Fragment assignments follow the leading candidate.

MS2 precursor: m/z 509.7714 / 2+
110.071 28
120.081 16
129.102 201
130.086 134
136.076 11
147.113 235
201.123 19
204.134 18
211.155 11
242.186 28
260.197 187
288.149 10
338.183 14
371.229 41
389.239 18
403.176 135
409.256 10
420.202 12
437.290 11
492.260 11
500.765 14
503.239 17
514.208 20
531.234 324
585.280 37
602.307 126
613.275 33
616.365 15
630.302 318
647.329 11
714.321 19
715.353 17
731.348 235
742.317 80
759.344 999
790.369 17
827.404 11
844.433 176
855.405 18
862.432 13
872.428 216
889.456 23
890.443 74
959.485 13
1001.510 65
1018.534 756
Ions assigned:
* 147.113 = y1
* 260.197 = y2
* 389.239 = y3
* 616.365 = y5
* 862.432 = y7
* 288.149 = b2
* 403.176 = b3
* 531.234 = b4
* 630.302 = b5
* 759.344 = b6
* 872.428 = b7
* 129.102 = y1-H2O
* 130.086 = y1-NH3
* 242.186 = y2-H2O
* 371.229 = y3-H2O
* 514.208 = b4-NH3
* 613.275 = b5-NH3
* 742.317 = b6-NH3
* 855.405 = b7-NH3
* 503.239 = a4
* 602.307 = a5
* 731.348 = a6
* 844.433 = a7
* 500.765 = p-H2O²⁺
* 1018.534 = p
Best candidate: RMDQVELK (0.99)
Elemental formula: C42H75N13O14S
Error: +0.5 ppm
Cleavages seen: 7 of 7
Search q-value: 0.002
Observed mass: 1017.528 Da
Order not fixed by the main ion series: none

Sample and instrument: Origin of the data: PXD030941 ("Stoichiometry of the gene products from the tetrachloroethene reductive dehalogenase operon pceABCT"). Digest: trypsin. The mass spectrometer used for acquisition was Orbitrap Exploris 480.